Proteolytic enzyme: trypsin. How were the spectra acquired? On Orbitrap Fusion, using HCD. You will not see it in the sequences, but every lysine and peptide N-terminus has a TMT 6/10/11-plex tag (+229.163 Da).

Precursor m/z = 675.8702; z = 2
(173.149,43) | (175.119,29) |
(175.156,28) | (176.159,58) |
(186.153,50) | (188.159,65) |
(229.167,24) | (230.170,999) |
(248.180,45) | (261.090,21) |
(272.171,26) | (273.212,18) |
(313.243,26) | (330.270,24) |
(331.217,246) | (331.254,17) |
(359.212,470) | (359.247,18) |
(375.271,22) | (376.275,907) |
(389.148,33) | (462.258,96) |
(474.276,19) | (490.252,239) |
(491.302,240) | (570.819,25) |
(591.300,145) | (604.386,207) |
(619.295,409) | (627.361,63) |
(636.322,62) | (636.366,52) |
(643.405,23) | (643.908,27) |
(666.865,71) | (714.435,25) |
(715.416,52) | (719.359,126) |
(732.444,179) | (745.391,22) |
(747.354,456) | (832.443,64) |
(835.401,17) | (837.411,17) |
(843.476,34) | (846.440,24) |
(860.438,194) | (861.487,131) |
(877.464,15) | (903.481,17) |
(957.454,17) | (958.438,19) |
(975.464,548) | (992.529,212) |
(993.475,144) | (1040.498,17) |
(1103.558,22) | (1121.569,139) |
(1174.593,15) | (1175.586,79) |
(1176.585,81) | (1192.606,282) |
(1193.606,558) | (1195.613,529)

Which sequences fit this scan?
#1 EMEQLDK, 99%

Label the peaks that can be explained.
230.17: cleaved tag; 376.28: y1; 975.46: b6; 359.21: b1; 747.35: b4; 619.30: b3; 331.22: a1; 491.30: y2; 490.25: b2; 992.53: y6; 604.39: y3; 860.44: b5; 732.44: y4; 591.30: a3; 861.49: y5; 719.36: a4; 462.26: a2; 666.87: precursor-H2O++; 832.44: a5; 715.42: y4-NH3; 843.48: y5-H2O; 389.15: internal MEQ; 714.44: y4-H2O; 261.09: internal ME; 474.28: y2-NH3; 958.44: b6-NH3; 359.25: y1-NH3; 957.45: b6-H2O

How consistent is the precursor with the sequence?
From the calculated m/z, 675.8706, an error of -0.6 ppm follows.

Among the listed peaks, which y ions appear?
y1, y2, y3, y4, y5 and y6.

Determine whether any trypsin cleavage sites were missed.
Zero missed sites.

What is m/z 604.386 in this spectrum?
The peak at m/z 604.386 is assigned to y3, which represents the last 3 residues (LDK), charge 1+.